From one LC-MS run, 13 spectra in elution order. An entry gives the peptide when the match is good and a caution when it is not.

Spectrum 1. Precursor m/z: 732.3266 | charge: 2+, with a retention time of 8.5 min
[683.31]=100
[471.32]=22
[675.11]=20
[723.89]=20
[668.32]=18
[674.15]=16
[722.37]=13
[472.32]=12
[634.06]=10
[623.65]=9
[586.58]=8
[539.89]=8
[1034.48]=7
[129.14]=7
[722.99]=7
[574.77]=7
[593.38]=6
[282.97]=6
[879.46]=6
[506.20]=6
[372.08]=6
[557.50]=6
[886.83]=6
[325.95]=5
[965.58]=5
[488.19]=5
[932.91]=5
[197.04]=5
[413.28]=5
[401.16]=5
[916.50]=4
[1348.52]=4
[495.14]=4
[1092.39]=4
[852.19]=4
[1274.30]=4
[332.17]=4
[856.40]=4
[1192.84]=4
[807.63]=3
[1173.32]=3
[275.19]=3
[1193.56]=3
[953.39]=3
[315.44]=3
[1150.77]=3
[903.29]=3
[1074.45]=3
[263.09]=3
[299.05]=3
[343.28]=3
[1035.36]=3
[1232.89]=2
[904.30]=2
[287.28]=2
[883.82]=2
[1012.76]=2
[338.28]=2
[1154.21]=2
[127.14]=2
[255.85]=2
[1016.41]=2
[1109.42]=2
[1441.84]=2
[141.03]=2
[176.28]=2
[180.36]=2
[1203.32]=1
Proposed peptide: no reliable match

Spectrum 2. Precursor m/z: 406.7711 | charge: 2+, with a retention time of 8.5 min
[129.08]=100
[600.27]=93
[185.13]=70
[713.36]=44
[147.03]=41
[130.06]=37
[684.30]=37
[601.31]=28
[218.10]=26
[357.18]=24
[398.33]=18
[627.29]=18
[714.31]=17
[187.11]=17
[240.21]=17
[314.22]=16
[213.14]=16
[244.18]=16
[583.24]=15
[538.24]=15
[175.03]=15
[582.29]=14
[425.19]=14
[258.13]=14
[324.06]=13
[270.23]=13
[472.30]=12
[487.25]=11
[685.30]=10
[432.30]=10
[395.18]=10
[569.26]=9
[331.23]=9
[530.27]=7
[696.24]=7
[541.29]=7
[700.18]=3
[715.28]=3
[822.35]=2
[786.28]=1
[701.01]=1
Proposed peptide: VILRSPK
Certainty: 0.99
Modified residues: none
Elemental formula: C37H69N11O9
Precursor error: -0.4 ppm
Peak annotations:
m/z 129.08: y1-H2O
m/z 147.03: y1
m/z 185.13: a2
m/z 213.14: b2
m/z 244.18: y2
m/z 331.23: y3
m/z 357.18: y6(2+)
m/z 487.25: y4
m/z 541.29: a5
m/z 569.26: b5
m/z 582.29: y5-H2O
m/z 583.24: y5-NH3
m/z 600.27: y5
m/z 601.31: y5 iso1
m/z 696.24: y6-NH3
m/z 713.36: y6
m/z 714.31: y6 iso1

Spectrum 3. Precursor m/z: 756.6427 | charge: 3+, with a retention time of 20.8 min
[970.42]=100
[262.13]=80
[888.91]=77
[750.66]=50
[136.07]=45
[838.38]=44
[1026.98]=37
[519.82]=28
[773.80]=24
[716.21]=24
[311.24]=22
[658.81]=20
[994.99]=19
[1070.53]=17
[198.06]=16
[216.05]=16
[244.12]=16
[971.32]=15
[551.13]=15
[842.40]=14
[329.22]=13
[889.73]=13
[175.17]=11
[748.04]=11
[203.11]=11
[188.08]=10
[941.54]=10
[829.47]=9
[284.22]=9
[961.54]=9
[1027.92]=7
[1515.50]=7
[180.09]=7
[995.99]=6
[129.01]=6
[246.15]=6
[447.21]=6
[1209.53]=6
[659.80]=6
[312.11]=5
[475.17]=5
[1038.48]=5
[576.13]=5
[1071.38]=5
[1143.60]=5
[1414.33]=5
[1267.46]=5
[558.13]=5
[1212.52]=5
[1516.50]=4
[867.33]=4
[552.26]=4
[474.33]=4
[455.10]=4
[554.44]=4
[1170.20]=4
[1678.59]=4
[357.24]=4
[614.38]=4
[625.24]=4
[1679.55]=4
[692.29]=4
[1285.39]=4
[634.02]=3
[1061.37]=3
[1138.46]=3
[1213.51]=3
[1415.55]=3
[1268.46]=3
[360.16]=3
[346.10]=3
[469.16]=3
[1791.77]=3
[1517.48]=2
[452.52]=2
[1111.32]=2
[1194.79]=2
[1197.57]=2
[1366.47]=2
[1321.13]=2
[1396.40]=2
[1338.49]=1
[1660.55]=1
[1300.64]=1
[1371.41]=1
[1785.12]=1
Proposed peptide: QSIYTEDDYDERSDSSDSR
Certainty: 0.99
Modified residues: none
Elemental formula: C90H134N26O43
Precursor error: -1.6 ppm
Peak annotations:
m/z 136.07: immonium Y
m/z 175.17: y1
m/z 188.08: a2
m/z 198.06: b2-H2O
m/z 216.05: b2
m/z 244.12: y2-H2O
m/z 262.13: y2
m/z 311.24: b3-H2O
m/z 329.22: b3
m/z 360.16: y3-NH3
m/z 447.21: y4-NH3
m/z 455.10: y8(2+)
m/z 474.33: b4-H2O
m/z 475.17: b4-NH3
m/z 519.82: y9(2+)
m/z 551.13: y5
m/z 552.26: y5 iso1
m/z 558.13: b9(2+)
m/z 658.81: y11(2+)
m/z 716.21: y12(2+)
m/z 750.66: precursor-H2O(3+)
m/z 773.80: y13(2+)
m/z 829.47: y14-H2O(2+)
m/z 838.38: y14(2+)
m/z 888.91: y15(2+)
m/z 961.54: y16-H2O(2+)
m/z 970.42: y16(2+)
m/z 994.99: b17-H2O(2+)
m/z 1026.98: y17(2+)
m/z 1038.48: y9
m/z 1061.37: y18-H2O(2+)
m/z 1070.53: y18(2+)
m/z 1212.52: b10-H2O
m/z 1213.51: b10-H2O iso1
m/z 1515.50: b12
m/z 1516.50: b12 iso1

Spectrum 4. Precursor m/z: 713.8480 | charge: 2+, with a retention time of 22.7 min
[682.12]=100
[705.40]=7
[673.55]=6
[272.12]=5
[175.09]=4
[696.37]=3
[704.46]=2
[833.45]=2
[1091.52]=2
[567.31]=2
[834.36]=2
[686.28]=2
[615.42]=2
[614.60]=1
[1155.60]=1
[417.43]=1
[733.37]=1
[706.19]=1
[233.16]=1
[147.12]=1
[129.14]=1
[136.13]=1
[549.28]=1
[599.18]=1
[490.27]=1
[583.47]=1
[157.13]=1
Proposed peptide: no reliable match

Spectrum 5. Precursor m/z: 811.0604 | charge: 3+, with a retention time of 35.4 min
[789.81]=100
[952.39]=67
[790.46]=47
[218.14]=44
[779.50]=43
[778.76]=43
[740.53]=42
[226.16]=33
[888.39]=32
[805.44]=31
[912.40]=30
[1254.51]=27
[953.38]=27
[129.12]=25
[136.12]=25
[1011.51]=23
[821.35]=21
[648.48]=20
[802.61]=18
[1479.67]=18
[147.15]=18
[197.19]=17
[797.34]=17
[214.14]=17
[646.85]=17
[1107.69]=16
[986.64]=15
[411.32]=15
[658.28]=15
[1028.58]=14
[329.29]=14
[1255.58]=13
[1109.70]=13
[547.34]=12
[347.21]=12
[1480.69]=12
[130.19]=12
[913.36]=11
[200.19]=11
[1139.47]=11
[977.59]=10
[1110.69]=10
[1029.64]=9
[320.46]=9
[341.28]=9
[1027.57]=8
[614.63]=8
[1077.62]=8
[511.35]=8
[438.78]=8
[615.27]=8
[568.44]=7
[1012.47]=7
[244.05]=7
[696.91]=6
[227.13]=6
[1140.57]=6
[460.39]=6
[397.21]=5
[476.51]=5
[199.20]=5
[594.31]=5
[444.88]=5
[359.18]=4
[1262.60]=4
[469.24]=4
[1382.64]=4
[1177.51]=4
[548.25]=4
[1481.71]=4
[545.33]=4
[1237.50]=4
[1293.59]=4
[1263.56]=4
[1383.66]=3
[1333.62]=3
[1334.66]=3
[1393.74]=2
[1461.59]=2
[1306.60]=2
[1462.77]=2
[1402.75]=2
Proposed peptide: GRPVTM(+15.99)YMPKDQVDSYSLEAK
Certainty: 0.98
Modified residues: oxidation on M6
Elemental formula: C105H167N27O35S2
Precursor error: +1.4 ppm
Peak annotations:
m/z 129.12: y1-H2O
m/z 136.12: immonium Y
m/z 147.15: y1
m/z 200.19: y2-H2O
m/z 214.14: b2
m/z 218.14: y2
m/z 347.21: y3
m/z 411.32: b7(2+)
m/z 511.35: b5
m/z 547.34: y5
m/z 548.25: y5 iso1
m/z 646.85: b11(2+)
m/z 658.28: b6
m/z 740.53: y13(2+)
m/z 797.34: y7
m/z 821.35: b7
m/z 912.40: y8
m/z 913.36: y8 iso1
m/z 952.39: b8
m/z 953.38: b8 iso1
m/z 977.59: b17-H2O(2+)
m/z 986.64: b17(2+)
m/z 1011.51: y9
m/z 1012.47: y9 iso1
m/z 1107.69: b19(2+)
m/z 1109.70: y19(2+)
m/z 1139.47: y10
m/z 1140.57: y10 iso1
m/z 1177.51: b10
m/z 1237.50: y11-NH3
m/z 1254.51: y11
m/z 1255.58: y11 iso1
m/z 1382.64: y12
m/z 1383.66: y12 iso1
m/z 1461.59: y13-H2O
m/z 1462.77: y13-H2O iso1
m/z 1479.67: y13
m/z 1480.69: y13 iso1

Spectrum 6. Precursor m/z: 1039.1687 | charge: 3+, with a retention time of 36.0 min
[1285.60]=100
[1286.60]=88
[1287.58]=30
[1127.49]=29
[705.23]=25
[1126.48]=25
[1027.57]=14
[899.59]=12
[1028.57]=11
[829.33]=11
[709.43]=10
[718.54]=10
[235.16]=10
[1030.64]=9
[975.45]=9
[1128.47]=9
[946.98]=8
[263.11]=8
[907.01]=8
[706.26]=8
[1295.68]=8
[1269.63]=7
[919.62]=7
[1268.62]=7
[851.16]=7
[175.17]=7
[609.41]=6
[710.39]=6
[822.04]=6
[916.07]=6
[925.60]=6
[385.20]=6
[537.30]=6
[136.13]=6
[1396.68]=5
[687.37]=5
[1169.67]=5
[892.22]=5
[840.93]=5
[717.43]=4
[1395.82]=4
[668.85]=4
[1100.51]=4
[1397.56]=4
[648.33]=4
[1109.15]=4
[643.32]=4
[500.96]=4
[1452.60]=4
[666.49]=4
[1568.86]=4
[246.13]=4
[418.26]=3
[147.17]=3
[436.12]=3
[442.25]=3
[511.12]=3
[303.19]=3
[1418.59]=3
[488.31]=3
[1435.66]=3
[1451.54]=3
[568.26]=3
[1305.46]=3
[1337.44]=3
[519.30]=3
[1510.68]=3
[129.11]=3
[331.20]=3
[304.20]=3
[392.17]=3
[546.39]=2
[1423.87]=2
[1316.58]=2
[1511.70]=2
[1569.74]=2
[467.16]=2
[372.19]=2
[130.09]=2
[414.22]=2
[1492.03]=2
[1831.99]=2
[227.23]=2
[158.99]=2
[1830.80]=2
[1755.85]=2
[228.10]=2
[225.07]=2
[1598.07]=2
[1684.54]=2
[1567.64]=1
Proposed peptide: unidentified

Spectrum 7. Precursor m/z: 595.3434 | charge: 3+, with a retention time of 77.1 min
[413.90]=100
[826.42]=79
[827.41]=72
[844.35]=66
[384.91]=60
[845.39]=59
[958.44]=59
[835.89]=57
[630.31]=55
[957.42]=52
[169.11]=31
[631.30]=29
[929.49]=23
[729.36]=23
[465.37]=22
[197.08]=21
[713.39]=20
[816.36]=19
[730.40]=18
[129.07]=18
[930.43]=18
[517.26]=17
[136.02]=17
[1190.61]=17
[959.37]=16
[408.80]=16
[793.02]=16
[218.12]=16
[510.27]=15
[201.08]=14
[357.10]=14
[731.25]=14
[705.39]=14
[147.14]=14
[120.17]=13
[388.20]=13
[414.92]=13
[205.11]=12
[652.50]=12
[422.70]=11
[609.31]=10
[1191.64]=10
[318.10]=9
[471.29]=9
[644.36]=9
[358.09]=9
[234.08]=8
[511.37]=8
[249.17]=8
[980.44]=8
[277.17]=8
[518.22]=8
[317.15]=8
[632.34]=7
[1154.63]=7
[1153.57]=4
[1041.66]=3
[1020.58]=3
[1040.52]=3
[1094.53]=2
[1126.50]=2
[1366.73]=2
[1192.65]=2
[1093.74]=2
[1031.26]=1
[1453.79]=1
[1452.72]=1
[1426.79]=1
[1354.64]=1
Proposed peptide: QELAKKEIDVISVPSK
Certainty: 0.90
Other candidates: ISNIREMLPVLEAVAK at M+1, 0.05
Modified residues: none
Elemental formula: C79H138N20O26
Precursor error: -0.4 ppm
Peak annotations for the leading candidate:
m/z 129.07: y1-H2O
m/z 147.14: y1
m/z 234.08: y2
m/z 413.90: y8-H2O(2+) or b7(2+)
m/z 422.70: y8(2+)
m/z 517.26: y5
m/z 518.22: y5 iso1
m/z 630.31: y6
m/z 631.30: y6 iso1
m/z 729.36: y7
m/z 844.35: y8
m/z 957.42: y9
m/z 1154.63: b10
m/z 1354.64: b12
m/z 1453.79: b13

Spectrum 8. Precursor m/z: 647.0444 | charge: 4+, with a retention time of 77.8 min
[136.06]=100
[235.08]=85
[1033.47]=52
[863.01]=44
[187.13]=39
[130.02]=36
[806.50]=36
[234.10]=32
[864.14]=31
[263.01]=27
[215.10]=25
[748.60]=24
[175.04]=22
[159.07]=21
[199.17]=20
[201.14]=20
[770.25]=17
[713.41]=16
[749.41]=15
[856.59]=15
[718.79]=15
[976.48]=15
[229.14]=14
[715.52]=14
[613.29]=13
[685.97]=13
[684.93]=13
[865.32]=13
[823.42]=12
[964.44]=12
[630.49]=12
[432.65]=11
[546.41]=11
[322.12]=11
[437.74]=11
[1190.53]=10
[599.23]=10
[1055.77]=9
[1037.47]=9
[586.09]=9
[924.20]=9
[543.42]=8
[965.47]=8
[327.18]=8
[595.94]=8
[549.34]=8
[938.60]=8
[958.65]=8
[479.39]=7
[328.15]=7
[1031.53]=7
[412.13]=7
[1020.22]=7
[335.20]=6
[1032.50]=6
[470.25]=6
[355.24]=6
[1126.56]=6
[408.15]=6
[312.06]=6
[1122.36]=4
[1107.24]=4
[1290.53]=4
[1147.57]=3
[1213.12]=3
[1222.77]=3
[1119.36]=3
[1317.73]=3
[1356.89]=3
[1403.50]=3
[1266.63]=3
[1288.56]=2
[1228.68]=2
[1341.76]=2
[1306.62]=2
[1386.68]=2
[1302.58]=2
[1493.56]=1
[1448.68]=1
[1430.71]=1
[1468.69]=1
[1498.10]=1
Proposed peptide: unidentified

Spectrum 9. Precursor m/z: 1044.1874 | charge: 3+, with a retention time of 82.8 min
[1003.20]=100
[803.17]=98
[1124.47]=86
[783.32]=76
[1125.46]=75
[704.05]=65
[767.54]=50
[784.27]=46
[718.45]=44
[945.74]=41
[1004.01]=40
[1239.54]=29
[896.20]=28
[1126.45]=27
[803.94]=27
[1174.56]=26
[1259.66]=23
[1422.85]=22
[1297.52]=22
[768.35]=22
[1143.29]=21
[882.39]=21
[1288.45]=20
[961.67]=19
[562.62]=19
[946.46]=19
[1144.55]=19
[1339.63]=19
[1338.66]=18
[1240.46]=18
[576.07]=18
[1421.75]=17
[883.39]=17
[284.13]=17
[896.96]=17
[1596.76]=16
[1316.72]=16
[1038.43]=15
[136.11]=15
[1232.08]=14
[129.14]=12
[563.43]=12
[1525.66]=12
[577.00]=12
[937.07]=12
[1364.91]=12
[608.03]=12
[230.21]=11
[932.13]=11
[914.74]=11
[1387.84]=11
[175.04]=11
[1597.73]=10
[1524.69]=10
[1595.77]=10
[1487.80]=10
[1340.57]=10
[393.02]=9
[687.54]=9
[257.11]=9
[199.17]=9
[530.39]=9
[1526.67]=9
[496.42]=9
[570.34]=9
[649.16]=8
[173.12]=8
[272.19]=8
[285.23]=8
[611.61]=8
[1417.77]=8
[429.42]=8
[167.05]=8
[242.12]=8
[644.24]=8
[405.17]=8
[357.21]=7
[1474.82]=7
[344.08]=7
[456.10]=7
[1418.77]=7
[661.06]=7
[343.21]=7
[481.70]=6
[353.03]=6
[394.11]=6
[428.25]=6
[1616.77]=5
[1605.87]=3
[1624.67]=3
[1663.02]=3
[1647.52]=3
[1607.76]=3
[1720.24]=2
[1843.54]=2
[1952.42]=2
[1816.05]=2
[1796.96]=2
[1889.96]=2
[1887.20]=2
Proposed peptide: none found

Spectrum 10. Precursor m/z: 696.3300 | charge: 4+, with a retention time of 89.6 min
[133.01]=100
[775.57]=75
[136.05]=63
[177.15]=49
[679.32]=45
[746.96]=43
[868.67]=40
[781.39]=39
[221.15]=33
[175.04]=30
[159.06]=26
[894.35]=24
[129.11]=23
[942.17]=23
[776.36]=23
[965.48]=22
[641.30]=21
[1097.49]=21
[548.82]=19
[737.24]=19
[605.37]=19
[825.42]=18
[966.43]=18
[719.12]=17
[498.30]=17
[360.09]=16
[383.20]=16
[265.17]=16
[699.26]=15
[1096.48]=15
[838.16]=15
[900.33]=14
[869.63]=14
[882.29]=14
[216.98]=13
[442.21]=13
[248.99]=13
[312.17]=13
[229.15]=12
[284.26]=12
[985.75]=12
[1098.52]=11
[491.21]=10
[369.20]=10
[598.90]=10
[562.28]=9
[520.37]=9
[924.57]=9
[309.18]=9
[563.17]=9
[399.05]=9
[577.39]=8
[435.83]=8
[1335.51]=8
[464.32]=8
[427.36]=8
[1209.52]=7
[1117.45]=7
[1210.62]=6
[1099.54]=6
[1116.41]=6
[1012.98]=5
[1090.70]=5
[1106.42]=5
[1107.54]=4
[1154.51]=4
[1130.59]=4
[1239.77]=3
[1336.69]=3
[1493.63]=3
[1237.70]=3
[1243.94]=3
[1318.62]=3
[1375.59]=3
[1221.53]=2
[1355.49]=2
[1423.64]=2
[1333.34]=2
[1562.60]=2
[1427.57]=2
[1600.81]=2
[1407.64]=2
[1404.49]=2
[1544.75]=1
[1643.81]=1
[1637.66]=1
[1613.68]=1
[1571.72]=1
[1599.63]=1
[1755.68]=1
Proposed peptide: EFTMNNYFSVGPDALMALNFHAHR
Certainty: 0.99
Modified residues: none
Elemental formula: C125H180N34O35S2
Precursor error: +4.2 ppm
Peak annotations:
m/z 136.05: immonium Y
m/z 175.04: y1
m/z 248.99: a2
m/z 312.17: y2
m/z 360.09: b3-H2O
m/z 369.20: b6(2+)
m/z 383.20: y3
m/z 491.21: b4-H2O
m/z 498.30: y13(3+)
m/z 520.37: y4
m/z 548.82: y9(2+)
m/z 605.37: y10(2+)
m/z 641.30: y11(2+)
m/z 737.24: b6
m/z 746.96: y13(2+)
m/z 775.57: y14(2+)
m/z 781.39: y6
m/z 825.42: y15(2+)
m/z 868.67: y16(2+)
m/z 882.29: b7-H2O
m/z 894.35: y7
m/z 900.33: b7
m/z 942.17: y17(2+)
m/z 965.48: y8
m/z 1096.48: y9
m/z 1106.42: a9
m/z 1116.41: b9-H2O
m/z 1117.45: b9-NH3
m/z 1209.52: y10
m/z 1210.62: y10 iso1

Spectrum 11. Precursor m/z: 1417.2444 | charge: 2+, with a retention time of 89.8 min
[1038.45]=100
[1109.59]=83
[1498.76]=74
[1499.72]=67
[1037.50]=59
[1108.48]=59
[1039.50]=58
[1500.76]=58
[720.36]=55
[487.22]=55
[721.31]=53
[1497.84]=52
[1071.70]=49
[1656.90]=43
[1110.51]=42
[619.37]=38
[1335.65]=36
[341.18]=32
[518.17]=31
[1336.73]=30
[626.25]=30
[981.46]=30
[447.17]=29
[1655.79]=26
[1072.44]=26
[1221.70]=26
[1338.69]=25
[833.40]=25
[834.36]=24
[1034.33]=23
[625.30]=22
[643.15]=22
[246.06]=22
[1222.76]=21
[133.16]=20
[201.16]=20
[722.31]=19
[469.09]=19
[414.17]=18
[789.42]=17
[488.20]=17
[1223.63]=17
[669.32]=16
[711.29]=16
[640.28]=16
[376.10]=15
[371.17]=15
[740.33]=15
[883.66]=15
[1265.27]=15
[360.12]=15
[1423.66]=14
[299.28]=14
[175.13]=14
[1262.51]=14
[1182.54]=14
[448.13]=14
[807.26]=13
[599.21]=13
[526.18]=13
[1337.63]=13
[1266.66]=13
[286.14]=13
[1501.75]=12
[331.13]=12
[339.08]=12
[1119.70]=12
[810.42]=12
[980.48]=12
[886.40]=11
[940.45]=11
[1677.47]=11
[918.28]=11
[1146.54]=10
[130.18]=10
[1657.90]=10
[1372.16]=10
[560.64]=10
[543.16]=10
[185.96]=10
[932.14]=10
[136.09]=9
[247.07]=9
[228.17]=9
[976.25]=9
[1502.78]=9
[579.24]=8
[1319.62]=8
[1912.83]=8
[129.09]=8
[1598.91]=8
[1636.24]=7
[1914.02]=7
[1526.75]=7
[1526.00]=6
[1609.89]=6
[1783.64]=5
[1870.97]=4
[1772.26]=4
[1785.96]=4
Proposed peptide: not identified

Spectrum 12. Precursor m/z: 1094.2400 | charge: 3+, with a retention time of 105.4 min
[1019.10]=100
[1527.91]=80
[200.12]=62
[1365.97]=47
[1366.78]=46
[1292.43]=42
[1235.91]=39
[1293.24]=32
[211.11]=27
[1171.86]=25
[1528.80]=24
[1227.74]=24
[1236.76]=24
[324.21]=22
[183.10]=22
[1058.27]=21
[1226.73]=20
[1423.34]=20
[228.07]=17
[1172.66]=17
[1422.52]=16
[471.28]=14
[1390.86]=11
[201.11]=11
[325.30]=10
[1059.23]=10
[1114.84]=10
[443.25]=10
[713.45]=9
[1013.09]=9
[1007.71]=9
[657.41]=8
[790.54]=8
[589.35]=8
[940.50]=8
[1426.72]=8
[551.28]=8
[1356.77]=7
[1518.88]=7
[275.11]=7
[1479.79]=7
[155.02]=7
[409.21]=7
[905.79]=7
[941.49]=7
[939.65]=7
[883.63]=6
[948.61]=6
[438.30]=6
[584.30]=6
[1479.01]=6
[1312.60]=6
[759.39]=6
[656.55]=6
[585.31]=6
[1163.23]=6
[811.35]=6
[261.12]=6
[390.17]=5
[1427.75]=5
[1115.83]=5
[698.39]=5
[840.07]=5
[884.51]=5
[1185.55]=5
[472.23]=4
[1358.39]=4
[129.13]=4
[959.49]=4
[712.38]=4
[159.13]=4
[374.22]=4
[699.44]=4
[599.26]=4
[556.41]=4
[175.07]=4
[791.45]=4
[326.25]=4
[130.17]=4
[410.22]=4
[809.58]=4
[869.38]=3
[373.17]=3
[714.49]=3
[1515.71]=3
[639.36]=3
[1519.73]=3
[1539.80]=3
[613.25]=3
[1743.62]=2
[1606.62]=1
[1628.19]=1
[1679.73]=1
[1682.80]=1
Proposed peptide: NIPLLFLQNITGFMVGRDYEAEGIAKDGAK
Certainty: 0.99
Modified residues: none
Elemental formula: C148H234N38O44S
Precursor error: +0.6 ppm
Peak annotations:
m/z 200.12: a2 or y2-H2O
m/z 211.11: b2-NH3
m/z 228.07: b2
m/z 275.11: y3
m/z 373.17: y4-NH3
m/z 390.17: y4
m/z 438.30: b4
m/z 551.28: b5
m/z 589.35: y6
m/z 698.39: b6
m/z 759.39: y8
m/z 790.54: y15(2+)
m/z 840.07: y16(2+)
m/z 905.79: y17(2+)
m/z 939.65: b8
m/z 959.49: y10
m/z 1007.71: y19(2+)
m/z 1058.27: y20(2+)
m/z 1114.84: y21(2+)
m/z 1171.86: y22(2+)
m/z 1226.73: y23-H2O(2+)
m/z 1235.91: y23(2+)
m/z 1292.43: y24(2+)
m/z 1365.97: y25(2+)
m/z 1422.52: y26(2+)
m/z 1479.01: y27(2+)

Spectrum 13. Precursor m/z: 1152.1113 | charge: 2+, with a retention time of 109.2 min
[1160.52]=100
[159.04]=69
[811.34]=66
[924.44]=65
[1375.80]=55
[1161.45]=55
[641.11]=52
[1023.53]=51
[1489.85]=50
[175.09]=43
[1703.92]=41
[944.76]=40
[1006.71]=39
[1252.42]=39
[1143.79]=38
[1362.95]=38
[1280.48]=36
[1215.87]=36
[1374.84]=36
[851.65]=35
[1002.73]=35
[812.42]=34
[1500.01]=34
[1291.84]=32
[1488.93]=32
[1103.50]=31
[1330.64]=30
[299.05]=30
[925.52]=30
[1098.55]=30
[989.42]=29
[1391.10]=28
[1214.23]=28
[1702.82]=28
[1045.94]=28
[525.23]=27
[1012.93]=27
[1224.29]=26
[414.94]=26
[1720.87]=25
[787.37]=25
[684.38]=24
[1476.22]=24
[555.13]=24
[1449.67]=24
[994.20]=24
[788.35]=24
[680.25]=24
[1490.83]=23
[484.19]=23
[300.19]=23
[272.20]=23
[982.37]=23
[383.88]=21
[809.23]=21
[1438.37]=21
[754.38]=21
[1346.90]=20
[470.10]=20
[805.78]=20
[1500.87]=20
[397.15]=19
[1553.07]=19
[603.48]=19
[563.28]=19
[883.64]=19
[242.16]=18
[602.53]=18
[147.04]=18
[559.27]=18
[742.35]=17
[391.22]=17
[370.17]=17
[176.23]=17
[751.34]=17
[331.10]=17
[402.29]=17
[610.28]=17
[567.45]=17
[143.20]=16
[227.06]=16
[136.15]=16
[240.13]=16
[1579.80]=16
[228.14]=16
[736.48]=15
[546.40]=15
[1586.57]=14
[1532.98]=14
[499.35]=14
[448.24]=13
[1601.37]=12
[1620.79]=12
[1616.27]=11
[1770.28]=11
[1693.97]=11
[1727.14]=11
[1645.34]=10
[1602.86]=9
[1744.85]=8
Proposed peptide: IWDSVTLNTLHVIGIGFFDR
Certainty: 0.99
Modified residues: none
Elemental formula: C108H163N27O29
Precursor error: -1.3 ppm
Peak annotations:
m/z 159.04: immonium W
m/z 175.09: y1
m/z 272.20: a2
m/z 397.15: b3-H2O
m/z 414.94: b3
m/z 484.19: b4-H2O
m/z 641.11: y5
m/z 684.38: b6-H2O
m/z 754.38: y6
m/z 787.37: a7
m/z 811.34: y7
m/z 812.42: y7 iso1
m/z 924.44: y8
m/z 925.52: y8 iso1
m/z 1002.73: y18(2+)
m/z 1023.53: y9
m/z 1160.52: y10
m/z 1161.45: y10 iso1
m/z 1280.48: b11
m/z 1374.84: y12
m/z 1488.93: y13
m/z 1702.82: y15

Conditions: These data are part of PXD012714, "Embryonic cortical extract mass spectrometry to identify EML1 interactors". Sample species: Mus musculus. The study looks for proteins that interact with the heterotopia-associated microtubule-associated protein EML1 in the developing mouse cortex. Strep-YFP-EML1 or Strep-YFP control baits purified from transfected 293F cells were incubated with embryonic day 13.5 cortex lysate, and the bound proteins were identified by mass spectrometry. Conditions of this sample: strain: Swiss; material: embryonic cerebral cortex lysate; time: embryonic day 13.5; extract: Strep-Tactin pull-down, on-bead tryptic digest. Digestion protease: trypsin. Fragment spectra were generated by HCD and measured on Orbitrap Fusion. Low-resolution MS/MS; allow 0.5 m/z on fragment masses.